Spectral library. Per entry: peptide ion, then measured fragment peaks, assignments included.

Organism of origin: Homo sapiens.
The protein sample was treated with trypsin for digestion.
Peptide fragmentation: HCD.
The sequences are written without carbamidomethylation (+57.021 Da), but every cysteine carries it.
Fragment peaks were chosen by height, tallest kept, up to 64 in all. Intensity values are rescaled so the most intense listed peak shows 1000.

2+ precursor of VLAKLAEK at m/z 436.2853
110.072(32)
120.081(12)
129.094(13)
129.103(193) (y1-H2O+)
130.087(81) (y1-NH3+)
136.076(76)
147.113(131) (y1+)
157.084(38)
157.133(15) (internal LA-CO)
185.129(32) (internal LA)
185.165(612) (a2+)
200.140(51) (internal AK)
210.951(44)
212.948(13)
213.160(236) (b2+)
226.119(14)
230.114(11)
235.145(36)
244.166(13)
258.145(39) (y2-H2O+)
268.175(14)
276.156(35) (y2+)
289.159(14)
294.182(43)
294.691(17) (y5++)
295.215(13)
298.165(11)
298.667(11)
313.224(39) (internal LAK)
314.173(14) (internal LAE)
330.209(105) (y6++)
341.218(20)
342.216(17)
347.192(91) (y3+)
384.261(18) (internal AKLA)
386.750(292) (y7++)
407.625(11)
426.308(13) (internal LAKL)
442.267(41) (y4-H2O+)
460.278(195) (y4+)
470.260(19)
494.277(11)
497.347(35)
499.011(10)
513.303(76)
523.293(19)
525.377(16) (b5+)
531.317(33)
577.314(17)
578.306(12)
588.372(179) (y5+)
594.328(88)
596.415(21) (b6+)
626.389(52)
641.397(75) (y6-H2O+)
647.306(15)
659.409(1000) (y6+)
685.287(15)
711.421(11)
722.312(17)
725.459(18) (b7+)
772.324(36)
772.497(260) (y7+)
850.413(103)
Chance of being right: 99%

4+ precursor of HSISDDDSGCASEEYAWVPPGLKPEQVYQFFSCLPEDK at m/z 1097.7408
343.162(40)
346.124(26) (internal SEE)
442.230(27)
488.235(164) (y4+)
493.313(53) (internal PPGLK)
601.320(27) (y5+)
672.243(27) (b13-H2O++)
736.764(26) (b14-H2O++)
745.771(101) (b14++)
761.354(25) (y6+)
770.295(26) (b7+)
793.729(96) (y20+++)
813.303(20)
818.296(29) (b15-H2O++)
827.301(79) (b15++)
848.378(57) (y7+)
853.815(49) (b16-H2O++)
862.821(151) (b16++)
946.540(35)
946.834(31)
955.859(101) (b17++)
995.450(57) (y8+)
996.441(35)
1005.392(59) (b18++)
1074.379(47) (b10+)
1093.047(24) (y18++)
1109.584(28)
1110.588(44)
1110.836(45)
1117.035(33)
1141.568(41) (y19++)
1142.543(93)
1142.842(39)
1143.087(58)
1143.565(52)
1145.406(78) (b11+)
1147.383(21)
1171.114(50)
1171.369(54)
1181.085(26) (y20-H2O++)
1181.584(53) (y20-NH3++)
1190.093(1000) (y20++)
1224.639(49)
1224.893(66)
1232.433(32) (b12+)
1237.652(29)
1239.631(139) (y21++)
1270.589(29) (y10+)
1281.418(30)
1281.670(44)
1332.671(98) (y22++)
1361.484(38) (b13+)
1368.187(46) (y23++)
1384.731(21)
1433.649(30) (y11+)
1449.705(20) (y24++)
1490.532(99) (b14+)
1653.591(43) (b15+)
1724.635(220) (b16+)
1886.879(44) (y15+)
1891.945(30)
1910.710(29) (b17+)
2009.800(99) (b18+)
2012.737(23)
Chance of being right: 99%

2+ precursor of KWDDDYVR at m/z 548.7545
111.092(11)
129.102(551)
129.111(19)
130.065(24)
132.080(16)
136.076(33) (Y immonium)
139.086(82)
144.081(11)
151.086(27)
158.092(18) (y1-NH3+)
159.091(157) (W immonium)
168.113(16)
170.060(99)
175.119(251) (y1+)
199.106(15)
225.138(14)
229.154(53)
235.144(16)
257.160(27) (y2-NH3+)
270.159(98)
274.186(21) (y2+)
285.087(18)
298.154(171) (b2-NH3+)
300.231(12)
315.181(20) (b2+)
334.322(14)
346.085(26) (internal DDD)
394.124(17) (internal DDY)
413.182(15) (b3-NH3+)
420.226(25) (y3-NH3+)
430.206(19) (b3+)
436.252(23)
437.249(611) (y3+)
481.155(17)
509.152(21) (internal DDDY)
515.144(22)
519.225(16)
539.756(25) (p-H2O++)
540.241(136) (p-NH3++)
545.237(25) (b4+)
552.276(450) (y4+)
608.216(18)
647.377(14)
660.256(32) (b5+)
667.304(469) (y5+)
765.304(25) (y6-NH3+)
782.331(912) (y6+)
950.387(16)
951.377(24) (y7-NH3+)
968.410(1000) (y7+)
978.398(53)
Chance of being right: 99%

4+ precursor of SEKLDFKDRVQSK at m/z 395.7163
120.081(628) (F immonium)
126.055(92)
129.102(1000) (y1-H2O+)
130.086(128) (y1-NH3+)
139.087(23)
147.113(112) (y1+)
154.050(83)
159.113(29)
171.077(77)
189.087(159) (a2+)
197.165(36)
198.124(24)
199.108(80)
216.134(55) (y2-H2O+)
217.082(75) (b2+)
222.124(31)
224.176(44)
229.118(24) (internal LD)
231.150(37)
234.145(110) (y2+)
235.108(29)
240.134(90)
248.161(32)
272.136(27) (internal DR)
276.170(33) (internal FK)
283.140(43)
309.192(52) (y5++)
327.165(42) (b3-H2O+)
335.209(25)
336.526(82) (y8+++)
339.203(29)
340.185(27)
345.176(56) (b3+)
353.220(25)
357.213(116) (internal KLD)
361.245(35)
366.703(179) (y6++)
388.229(24)
421.748(22) (y7-H2O++)
422.240(76) (y7-NH3++)
430.751(138) (y7++)
440.249(153) (b4-H2O+)
458.261(71) (b4+)
460.204(46)
468.248(31)
471.266(28) (internal RVQS)
499.259(68) (internal DRVQ)
504.285(71) (y8++)
561.799(30) (y9++)
573.288(209) (b5+)
586.294(58)
603.315(46)
604.307(107)
610.331(34)
617.374(52) (y5+)
618.353(42)
627.357(46)
696.379(23)
697.369(24)
714.388(43) (y6-H2O+)
715.379(57) (y6-NH3+)
723.293(34)
732.400(132) (y6+)
774.423(27)
Chance of being right: 99%

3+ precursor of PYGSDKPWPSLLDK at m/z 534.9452
110.072(67)
120.082(148)
129.103(601) (y1-H2O+)
130.086(199) (y1-NH3+)
136.076(385) (Y immonium)
143.083(66)
147.113(250) (y1+)
159.092(45) (W immonium)
167.056(40)
167.081(39) (internal PS-H2O)
175.119(31)
185.092(63) (internal PS)
191.085(42)
217.134(35)
226.118(221)
233.129(1000) (a2+)
239.095(48)
242.075(31)
244.130(213) (y2-H2O+)
256.145(69) (internal PW-CO)
261.123(205) (b2+)
262.141(248) (y2+)
280.166(54) (internal PSL-H2O)
284.140(157) (internal PW)
298.177(67) (internal PSL)
299.061(425)
318.143(29) (b3+)
336.704(44) (y6++)
359.030(57)
370.171(43)
375.226(126) (y3+)
411.261(53) (internal PSLL)
415.037(132)
419.189(36)
423.151(156) (internal YGSD)
452.219(40)
463.233(33)
466.221(40) (b8++)
488.316(45) (y4+)
503.111(56)
520.205(46) (b5+)
526.289(183) (internal PSLLD)
527.270(125)
542.314(111) (y9++)
551.254(38)
575.339(140) (y5+)
614.131(35)
643.324(47)
671.311(54)
671.853(432) (y12++)
672.394(802) (y6+)
684.833(56)
744.885(33) (y13-NH3++)
753.383(354) (y13++)
753.888(447) (y13++ isotope)
809.409(63)
834.382(67)
858.478(160) (y7+)
955.527(497) (y8+)
957.507(50)
1018.402(33)
1062.940(35)
1131.569(51)
1196.592(55)
Chance of being right: 99%